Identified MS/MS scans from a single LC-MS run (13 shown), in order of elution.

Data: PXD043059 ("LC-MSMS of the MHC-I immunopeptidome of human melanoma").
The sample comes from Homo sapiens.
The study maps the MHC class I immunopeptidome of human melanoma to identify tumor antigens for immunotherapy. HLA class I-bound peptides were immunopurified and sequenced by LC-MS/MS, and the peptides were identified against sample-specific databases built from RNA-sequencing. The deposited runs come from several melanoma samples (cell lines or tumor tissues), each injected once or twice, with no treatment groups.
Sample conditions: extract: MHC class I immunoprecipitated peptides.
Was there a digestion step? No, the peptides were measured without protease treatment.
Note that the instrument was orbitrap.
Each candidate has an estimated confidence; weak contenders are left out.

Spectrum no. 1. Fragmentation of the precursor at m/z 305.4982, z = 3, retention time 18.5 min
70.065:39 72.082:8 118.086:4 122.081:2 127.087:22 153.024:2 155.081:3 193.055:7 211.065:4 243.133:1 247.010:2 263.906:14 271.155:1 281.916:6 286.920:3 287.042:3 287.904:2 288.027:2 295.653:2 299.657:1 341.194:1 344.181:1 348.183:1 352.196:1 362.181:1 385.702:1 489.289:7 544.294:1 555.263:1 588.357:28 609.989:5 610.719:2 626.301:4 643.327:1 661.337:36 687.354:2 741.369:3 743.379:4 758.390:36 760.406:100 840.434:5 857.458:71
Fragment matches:
| m/z | ion |
|---|---|
| 760.406 | y7 |
| 857.458 | y8 |
| 70.065 | P immonium |
| 588.357 | y5 |
| 127.087 | a2 |
| 72.082 | V immonium |
| 840.434 | y8-NH3 |
| 118.086 | y1 |
| 743.379 | y7-NH3 |
| 155.081 | b2 |
| 352.196 | y6²⁺ |
Proposed sequence: GPGDRRSAV
ID confidence: 99%
Other contenders: none close
PTMs: none
Mass error: -0.2 ppm
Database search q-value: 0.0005
Taxon: Homo sapiens

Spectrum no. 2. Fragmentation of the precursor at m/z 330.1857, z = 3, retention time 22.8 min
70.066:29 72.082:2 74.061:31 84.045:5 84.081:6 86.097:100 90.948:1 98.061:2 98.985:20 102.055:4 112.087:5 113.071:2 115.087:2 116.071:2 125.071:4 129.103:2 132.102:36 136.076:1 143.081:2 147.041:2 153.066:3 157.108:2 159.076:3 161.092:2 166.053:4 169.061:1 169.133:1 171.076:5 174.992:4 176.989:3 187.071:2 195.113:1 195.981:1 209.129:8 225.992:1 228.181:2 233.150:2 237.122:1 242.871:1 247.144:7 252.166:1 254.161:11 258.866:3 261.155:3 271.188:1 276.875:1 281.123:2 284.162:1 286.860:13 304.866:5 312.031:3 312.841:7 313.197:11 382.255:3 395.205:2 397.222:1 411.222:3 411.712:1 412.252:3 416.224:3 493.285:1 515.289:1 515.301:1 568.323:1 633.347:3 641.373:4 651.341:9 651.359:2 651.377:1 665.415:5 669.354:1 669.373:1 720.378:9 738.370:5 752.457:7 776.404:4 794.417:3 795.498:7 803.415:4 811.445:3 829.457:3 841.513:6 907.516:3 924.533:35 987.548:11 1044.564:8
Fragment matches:
| m/z | ion |
|---|---|
| 86.097 | L/I immonium |
| 132.102 | y1 |
| 74.061 | T immonium |
| 70.066 | P immonium |
| 254.161 | b2 |
| 247.144 | b4-H2O²⁺ |
| 84.081 | K-NH3 immonium |
| 84.045 | E-H2O immonium |
| 112.087 | R-NH3 immonium |
| 641.373 | a6 |
| 102.055 | E immonium |
| 382.255 | b3 |
| 651.359 | b6-H2O |
| 233.150 | y2 |
| 493.285 | b4-H2O |
| 669.373 | b6 |
| 568.323 | b5 |
Proposed sequence: RPKEGTSTL
ID confidence: 99%
Other contenders: none close
PTMs: none
Mass error: +0.4 ppm
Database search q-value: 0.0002
Taxon: Homo sapiens

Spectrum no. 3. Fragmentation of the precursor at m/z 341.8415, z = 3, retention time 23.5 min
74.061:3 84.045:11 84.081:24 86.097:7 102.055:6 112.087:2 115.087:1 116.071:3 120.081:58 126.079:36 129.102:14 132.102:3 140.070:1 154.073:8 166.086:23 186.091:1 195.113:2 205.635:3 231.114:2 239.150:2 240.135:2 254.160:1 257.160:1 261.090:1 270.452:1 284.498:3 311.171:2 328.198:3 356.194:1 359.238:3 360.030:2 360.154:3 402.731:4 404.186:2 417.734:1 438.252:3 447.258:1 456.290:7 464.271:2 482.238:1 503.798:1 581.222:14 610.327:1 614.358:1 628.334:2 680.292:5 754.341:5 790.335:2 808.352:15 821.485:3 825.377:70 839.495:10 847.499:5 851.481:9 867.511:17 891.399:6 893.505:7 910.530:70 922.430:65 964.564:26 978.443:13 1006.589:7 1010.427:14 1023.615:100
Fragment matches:
| m/z | ion |
|---|---|
| 120.081 | b2-H2O²⁺ |
| 84.081 | K-NH3 immonium |
| 166.086 | y1 |
| 84.045 | E-H2O immonium |
| 456.290 | b4 |
| 102.055 | E immonium |
| 74.061 | T immonium |
| 328.198 | b3 |
| 239.150 | b2-H2O |
| 311.171 | b3-NH3 |
| 240.135 | b2-NH3 |
| 628.334 | b6 |
| 356.194 | b7-H2O²⁺ |
| 257.160 | b2 |
| 610.327 | b6-H2O |
Proposed sequence: KQAKGDTEF
ID confidence: 90%
Other contenders: none close
PTMs: none
Mass error: -0.6 ppm
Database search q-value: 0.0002
Taxon: Homo sapiens

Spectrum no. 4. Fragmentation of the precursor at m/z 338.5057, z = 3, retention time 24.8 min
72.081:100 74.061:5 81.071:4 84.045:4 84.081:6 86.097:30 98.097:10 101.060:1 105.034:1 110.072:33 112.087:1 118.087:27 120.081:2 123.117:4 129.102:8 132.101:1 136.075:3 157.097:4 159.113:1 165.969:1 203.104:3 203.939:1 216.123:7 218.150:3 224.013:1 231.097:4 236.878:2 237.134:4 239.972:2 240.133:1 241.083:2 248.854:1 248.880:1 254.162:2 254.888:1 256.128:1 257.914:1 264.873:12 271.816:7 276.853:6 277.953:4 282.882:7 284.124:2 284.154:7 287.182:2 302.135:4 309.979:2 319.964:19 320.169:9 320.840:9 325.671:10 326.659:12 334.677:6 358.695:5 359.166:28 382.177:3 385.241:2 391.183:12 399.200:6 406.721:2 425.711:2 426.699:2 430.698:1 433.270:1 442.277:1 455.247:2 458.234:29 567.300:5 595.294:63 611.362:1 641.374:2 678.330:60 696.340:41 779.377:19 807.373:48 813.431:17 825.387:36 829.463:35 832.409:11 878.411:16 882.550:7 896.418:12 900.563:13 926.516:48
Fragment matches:
| m/z | ion |
|---|---|
| 72.081 | V immonium |
| 595.294 | b5 |
| 678.330 | b6-H2O |
| 807.373 | b7-H2O |
| 696.340 | b6 |
| 825.387 | b7 |
| 110.072 | H immonium |
| 458.234 | b4 |
| 359.166 | b3 |
| 118.087 | y1 |
| 878.411 | b8-H2O |
| 896.418 | b8 |
| 74.061 | T immonium |
| 567.300 | a5 |
| 231.097 | int(TE) |
| 237.134 | int(VH) |
| 302.135 | int(SDV) |
| 84.045 | E-H2O immonium |
| 203.104 | int(TE-CO) |
| 284.124 | int(SDV-H2O) |
| 112.087 | R-NH3 immonium |
Proposed sequence: RSDVHTEAV
ID confidence: 99%
Other contenders: none close
PTMs: none
Mass error: +1.5 ppm
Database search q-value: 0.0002

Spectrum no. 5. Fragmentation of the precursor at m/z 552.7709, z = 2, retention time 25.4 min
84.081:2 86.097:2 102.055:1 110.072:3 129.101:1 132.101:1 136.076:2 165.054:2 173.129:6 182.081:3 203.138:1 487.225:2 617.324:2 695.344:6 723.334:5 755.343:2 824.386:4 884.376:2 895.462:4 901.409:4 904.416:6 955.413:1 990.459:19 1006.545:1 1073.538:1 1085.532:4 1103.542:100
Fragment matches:
| m/z | ion |
|---|---|
| 695.344 | b6 |
| 173.129 | a2 |
| 904.416 | y7 |
| 824.386 | b7 |
| 182.081 | y1 |
| 110.072 | H immonium |
| 84.081 | K-NH3 immonium |
| 136.076 | Y immonium |
| 102.055 | E immonium |
Proposed sequence: TVHNKDEVY
ID confidence: 99%
Other contenders: none close
PTMs: none
Mass error: +2.3 ppm
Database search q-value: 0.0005
Taxon: Homo sapiens

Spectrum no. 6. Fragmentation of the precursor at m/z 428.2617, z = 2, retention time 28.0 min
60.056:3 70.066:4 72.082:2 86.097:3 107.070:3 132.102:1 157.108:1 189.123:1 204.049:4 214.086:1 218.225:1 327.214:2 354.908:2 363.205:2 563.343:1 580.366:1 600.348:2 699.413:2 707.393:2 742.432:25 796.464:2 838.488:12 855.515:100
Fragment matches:
| m/z | ion |
|---|---|
| 855.515 | parent |
| 70.066 | P immonium |
| 86.097 | L/I immonium |
| 72.082 | V immonium |
| 707.393 | b7-NH3 |
| 600.348 | y6 |
| 699.413 | y7 |
| 327.214 | b3 |
| 580.366 | b5 |
| 132.102 | y1 |
| 189.123 | y2 |
| 563.343 | b5-NH3 |
Proposed sequence: RVAPRSGL
ID confidence: 90%
Other contenders: none close
PTMs: none
Mass error: +0.2 ppm
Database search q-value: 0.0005
Taxon: Homo sapiens

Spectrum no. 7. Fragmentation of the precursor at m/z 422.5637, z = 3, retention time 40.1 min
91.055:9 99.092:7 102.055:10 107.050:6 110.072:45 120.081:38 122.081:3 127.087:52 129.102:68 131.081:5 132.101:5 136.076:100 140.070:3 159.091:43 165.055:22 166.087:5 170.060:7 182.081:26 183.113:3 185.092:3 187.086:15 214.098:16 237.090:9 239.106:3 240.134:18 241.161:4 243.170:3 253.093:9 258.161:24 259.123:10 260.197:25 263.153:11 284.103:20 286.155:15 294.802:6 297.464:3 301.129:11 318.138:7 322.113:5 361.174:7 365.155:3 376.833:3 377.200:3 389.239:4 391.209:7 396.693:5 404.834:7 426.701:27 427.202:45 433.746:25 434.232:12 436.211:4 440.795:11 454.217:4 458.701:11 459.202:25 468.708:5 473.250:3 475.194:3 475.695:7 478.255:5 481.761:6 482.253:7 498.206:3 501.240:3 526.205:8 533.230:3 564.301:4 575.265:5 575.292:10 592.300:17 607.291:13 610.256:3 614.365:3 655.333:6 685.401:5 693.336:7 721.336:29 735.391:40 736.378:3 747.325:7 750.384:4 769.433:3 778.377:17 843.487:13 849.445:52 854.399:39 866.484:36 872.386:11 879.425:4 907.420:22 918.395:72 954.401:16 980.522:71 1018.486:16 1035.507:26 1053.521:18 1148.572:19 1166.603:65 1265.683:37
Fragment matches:
| m/z | ion |
|---|---|
| 980.522 | y8 |
| 1166.603 | y9 |
| 110.072 | H immonium |
| 159.091 | W immonium |
| 735.391 | int(PRSHEK) |
| 866.484 | y7 |
| 260.197 | y2 |
| 433.746 | y7²⁺ |
| 258.161 | a2 |
| 286.155 | b2 |
| 607.291 | int(PRSHE) |
| 575.292 | y9-NH3²⁺ |
| 102.055 | E immonium |
| 482.253 | y8-NH3²⁺ |
| 481.761 | y8-H2O²⁺ |
| 478.255 | int(PRSH) |
| 132.101 | y1 |
| 389.239 | y3 |
| 243.170 | y2-NH3 |
| 769.433 | y6 |
Proposed sequence: VWNPRSHEKL
ID confidence: 99%
Other contenders: none close
PTMs: none
Mass error: +1.3 ppm
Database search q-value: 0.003
Taxon: Homo sapiens

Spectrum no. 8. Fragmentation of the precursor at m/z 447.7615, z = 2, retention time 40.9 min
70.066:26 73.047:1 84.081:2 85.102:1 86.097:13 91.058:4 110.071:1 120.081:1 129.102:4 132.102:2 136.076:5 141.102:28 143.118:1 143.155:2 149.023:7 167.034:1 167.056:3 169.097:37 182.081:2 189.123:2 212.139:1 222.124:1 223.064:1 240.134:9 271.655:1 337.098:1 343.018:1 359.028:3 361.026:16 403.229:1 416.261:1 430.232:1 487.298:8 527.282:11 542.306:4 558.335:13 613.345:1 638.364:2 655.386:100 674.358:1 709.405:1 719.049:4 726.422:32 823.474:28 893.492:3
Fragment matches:
| m/z | ion |
|---|---|
| 655.386 | y6 |
| 169.097 | b2 |
| 726.422 | y7 |
| 141.102 | a2 |
| 823.474 | y8 |
| 70.066 | P immonium |
| 558.335 | y5 |
| 86.097 | L/I immonium |
| 240.134 | b3 |
| 487.298 | y4 |
| 132.102 | y1 |
| 638.364 | y6-NH3 |
| 416.261 | y3 |
| 709.405 | y7-NH3 |
| 222.124 | b3-H2O |
| 212.139 | a3 |
Proposed sequence: APAPAAQRL
ID confidence: 99%
Other contenders: none close
PTMs: none
Mass error: +0.2 ppm
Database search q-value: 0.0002
Taxon: Homo sapiens

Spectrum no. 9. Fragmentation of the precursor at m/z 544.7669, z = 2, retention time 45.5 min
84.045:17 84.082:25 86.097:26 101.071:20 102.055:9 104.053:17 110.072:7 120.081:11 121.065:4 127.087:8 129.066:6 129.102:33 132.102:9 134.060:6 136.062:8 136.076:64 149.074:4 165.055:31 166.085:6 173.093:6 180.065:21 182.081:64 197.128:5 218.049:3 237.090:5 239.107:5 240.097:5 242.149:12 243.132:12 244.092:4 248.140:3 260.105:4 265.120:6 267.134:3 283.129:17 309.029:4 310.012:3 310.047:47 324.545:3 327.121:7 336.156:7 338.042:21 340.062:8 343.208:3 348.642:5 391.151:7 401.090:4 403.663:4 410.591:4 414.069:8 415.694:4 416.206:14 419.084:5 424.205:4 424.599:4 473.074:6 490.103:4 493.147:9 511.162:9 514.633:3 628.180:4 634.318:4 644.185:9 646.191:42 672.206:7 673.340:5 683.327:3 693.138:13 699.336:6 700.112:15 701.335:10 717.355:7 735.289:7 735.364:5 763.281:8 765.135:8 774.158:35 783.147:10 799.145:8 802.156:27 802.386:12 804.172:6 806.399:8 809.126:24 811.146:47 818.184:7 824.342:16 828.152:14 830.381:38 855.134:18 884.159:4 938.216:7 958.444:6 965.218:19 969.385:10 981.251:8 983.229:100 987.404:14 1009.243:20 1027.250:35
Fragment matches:
| m/z | ion |
|---|---|
| 136.076 | Y immonium |
| 182.081 | y1 |
| 84.082 | K-NH3 immonium |
| 283.129 | y2 |
| 84.045 | E-H2O immonium |
| 102.055 | E immonium |
| 806.399 | b7 |
| 336.156 | y3-H2O |
| 717.355 | b6-H2O |
| 265.120 | y2-H2O |
| 735.364 | b6 |
| 634.318 | b5 |
| 683.327 | y6 |
Proposed sequence: KYNEVTATY
ID confidence: 90%
Other contenders: none close
PTMs: none
Mass error: +0.6 ppm
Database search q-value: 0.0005
Taxon: Homo sapiens

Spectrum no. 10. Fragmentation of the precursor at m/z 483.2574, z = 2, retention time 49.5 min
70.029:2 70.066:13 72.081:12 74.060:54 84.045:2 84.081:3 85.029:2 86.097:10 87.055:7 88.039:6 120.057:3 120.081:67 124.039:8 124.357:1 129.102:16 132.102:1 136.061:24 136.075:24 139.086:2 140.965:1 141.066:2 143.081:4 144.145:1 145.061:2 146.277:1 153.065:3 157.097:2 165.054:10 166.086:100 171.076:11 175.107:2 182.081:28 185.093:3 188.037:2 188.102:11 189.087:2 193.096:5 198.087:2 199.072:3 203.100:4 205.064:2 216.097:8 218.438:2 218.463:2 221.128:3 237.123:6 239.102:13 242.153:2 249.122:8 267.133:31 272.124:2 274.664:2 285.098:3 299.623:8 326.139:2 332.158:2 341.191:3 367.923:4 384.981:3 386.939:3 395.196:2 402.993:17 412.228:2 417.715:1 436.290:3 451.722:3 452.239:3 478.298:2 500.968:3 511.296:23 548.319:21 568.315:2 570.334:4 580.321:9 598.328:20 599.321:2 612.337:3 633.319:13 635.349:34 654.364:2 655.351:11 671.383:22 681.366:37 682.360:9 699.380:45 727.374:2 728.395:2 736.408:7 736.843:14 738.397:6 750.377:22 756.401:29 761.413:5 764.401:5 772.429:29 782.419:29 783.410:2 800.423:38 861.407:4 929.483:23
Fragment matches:
| m/z | ion |
|---|---|
| 166.086 | y1 |
| 120.081 | F immonium |
| 74.060 | T immonium |
| 699.380 | b7 |
| 800.423 | b8 |
| 681.366 | b7-H2O |
| 267.133 | y2 |
| 772.429 | a8 |
| 782.419 | b8-H2O |
| 511.296 | b5 |
| 671.383 | a7 |
| 598.328 | b6 |
| 70.066 | P immonium |
| 72.081 | V immonium |
| 171.076 | int(ST-H2O) |
| 580.321 | b6-H2O |
| 249.122 | y2-H2O |
| 203.100 | int(TT) |
| 570.334 | a6 |
| 185.093 | b2 |
| 341.191 | b3 |
| 157.097 | a2 |
| 412.228 | b4 |
| 189.087 | int(ST) |
| 175.107 | int(TT-CO) |
Proposed sequence: SPRAVSTTF
ID confidence: 99%
Other contenders: none close
PTMs: none
Mass error: +2.5 ppm
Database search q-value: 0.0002
Taxon: Homo sapiens

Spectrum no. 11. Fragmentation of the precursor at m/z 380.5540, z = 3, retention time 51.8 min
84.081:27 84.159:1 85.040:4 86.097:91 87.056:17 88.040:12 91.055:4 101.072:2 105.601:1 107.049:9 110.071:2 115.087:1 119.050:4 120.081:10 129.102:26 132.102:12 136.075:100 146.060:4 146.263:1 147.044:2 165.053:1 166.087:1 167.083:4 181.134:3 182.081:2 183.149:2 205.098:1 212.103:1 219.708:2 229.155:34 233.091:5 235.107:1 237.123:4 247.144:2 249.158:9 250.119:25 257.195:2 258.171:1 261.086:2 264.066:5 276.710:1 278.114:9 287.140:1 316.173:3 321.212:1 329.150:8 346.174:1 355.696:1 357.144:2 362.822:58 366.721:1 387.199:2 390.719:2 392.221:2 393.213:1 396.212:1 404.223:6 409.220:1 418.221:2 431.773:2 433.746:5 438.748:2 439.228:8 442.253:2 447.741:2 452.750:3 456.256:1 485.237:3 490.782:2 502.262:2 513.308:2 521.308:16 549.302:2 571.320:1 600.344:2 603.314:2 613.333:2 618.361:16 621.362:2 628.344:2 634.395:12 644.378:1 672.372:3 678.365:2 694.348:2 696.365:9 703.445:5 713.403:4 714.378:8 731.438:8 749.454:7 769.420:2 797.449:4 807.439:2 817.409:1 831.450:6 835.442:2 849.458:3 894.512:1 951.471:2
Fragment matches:
| m/z | ion |
|---|---|
| 136.075 | Y immonium |
| 86.097 | L/I immonium |
| 229.155 | y2 |
| 84.081 | K-NH3 immonium |
| 250.119 | a2 |
| 87.056 | a1 |
| 521.308 | int(KKTY) |
| 132.102 | y1 |
| 278.114 | b2 |
| 731.438 | y6-H2O |
| 749.454 | y6 |
| 431.773 | y7²⁺ |
| 392.221 | y3 |
| 621.362 | y5 |
| 502.262 | b4-NH3 |
| 447.741 | b7-NH3²⁺ |
| 513.308 | y8²⁺ |
| 261.086 | b2-NH3 |
| 456.256 | b7²⁺ |
| 366.721 | y6-NH3²⁺ |
| 393.213 | int(KTY) |
Proposed sequence: NYIKKTYPL
ID confidence: 99%
Other contenders: none close
PTMs: none
Mass error: +1.3 ppm
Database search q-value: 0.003
Taxon: Homo sapiens

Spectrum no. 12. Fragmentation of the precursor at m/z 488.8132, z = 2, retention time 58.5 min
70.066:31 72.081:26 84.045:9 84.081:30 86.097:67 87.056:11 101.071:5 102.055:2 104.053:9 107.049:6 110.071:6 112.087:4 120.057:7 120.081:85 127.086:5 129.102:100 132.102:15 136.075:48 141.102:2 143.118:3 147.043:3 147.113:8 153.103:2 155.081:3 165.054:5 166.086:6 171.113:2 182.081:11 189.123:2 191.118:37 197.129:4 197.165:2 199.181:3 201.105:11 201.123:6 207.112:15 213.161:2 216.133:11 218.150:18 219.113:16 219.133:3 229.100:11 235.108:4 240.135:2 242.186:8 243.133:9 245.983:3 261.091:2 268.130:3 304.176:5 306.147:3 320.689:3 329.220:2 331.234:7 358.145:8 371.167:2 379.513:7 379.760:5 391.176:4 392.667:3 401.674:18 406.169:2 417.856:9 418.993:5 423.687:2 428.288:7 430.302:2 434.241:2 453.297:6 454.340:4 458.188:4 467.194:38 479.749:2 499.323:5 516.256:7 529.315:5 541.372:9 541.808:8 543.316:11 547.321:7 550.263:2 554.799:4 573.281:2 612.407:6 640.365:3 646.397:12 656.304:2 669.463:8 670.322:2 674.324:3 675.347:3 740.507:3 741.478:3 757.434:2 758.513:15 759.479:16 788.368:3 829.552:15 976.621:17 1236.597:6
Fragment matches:
| m/z | ion |
|---|---|
| 120.081 | F immonium |
| 86.097 | L/I immonium |
| 191.118 | a2 |
| 84.081 | K-NH3 immonium |
| 72.081 | V immonium |
| 218.150 | y2 |
| 976.621 | parent |
| 219.113 | b2 |
| 759.479 | b7 |
| 758.513 | y7 |
| 829.552 | y8 |
| 646.397 | b6 |
| 201.105 | b2-H2O |
| 428.288 | int(SKLV) |
| 331.234 | y3 |
| 547.321 | b5 |
| 201.123 | y2-NH3 |
| 529.315 | b5-H2O |
| 379.760 | y7²⁺ |
| 454.340 | int(KLVL) |
| 306.147 | b3 |
| 740.507 | y7-H2O |
| 430.302 | y4 |
| 329.220 | int(SKL) |
| 434.241 | b4 |
Proposed sequence: FASKLVLKA
ID confidence: 99%
Other contenders: none close
PTMs: none
Mass error: +0.1 ppm
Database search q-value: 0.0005
Taxon: Homo sapiens
Likely co-fragmented peptide: RFPDGTNGL/2 at m/z 488.75, with y1 132.102, y2 189.123, b2 304.176, b4 516.256, b5 573.281, b6 674.324, b7 788.368

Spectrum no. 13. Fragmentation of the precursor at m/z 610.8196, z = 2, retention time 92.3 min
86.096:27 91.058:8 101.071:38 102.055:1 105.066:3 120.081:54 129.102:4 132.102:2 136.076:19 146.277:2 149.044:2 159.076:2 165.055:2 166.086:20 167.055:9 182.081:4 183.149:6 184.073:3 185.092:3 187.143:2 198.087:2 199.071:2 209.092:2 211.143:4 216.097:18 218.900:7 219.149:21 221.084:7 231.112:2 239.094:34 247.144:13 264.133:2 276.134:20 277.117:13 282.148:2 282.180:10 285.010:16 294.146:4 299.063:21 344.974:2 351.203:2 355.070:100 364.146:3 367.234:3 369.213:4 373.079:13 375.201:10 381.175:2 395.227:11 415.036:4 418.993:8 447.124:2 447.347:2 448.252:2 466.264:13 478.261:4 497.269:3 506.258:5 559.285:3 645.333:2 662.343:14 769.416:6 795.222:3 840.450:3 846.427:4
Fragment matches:
| m/z | ion |
|---|---|
| 120.081 | F immonium |
| 101.071 | Q immonium |
| 86.096 | L/I immonium |
| 219.149 | a2 |
| 276.134 | y2-H2O |
| 166.086 | y1 |
| 662.343 | y6 |
| 247.144 | b2 |
| 466.264 | int(PSPLA) |
| 277.117 | y2-NH3 |
| 395.227 | int(PSPL) |
| 282.180 | int(PLA) |
| 375.201 | b3 |
| 769.416 | b7 |
| 369.213 | int(SPLA) |
| 846.427 | y8 |
| 294.146 | y2 |
| 559.285 | b5 |
| 497.269 | int(PLASQ) |
| 364.146 | y3-NH3 |
| 840.450 | b8 |
| 645.333 | y6-NH3 |
| 381.175 | y3 |
Proposed sequence: VFQPSPLASQF
ID confidence: 99%
Other contenders: none close
PTMs: none
Mass error: +0.8 ppm
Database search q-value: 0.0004
Taxon: Homo sapiens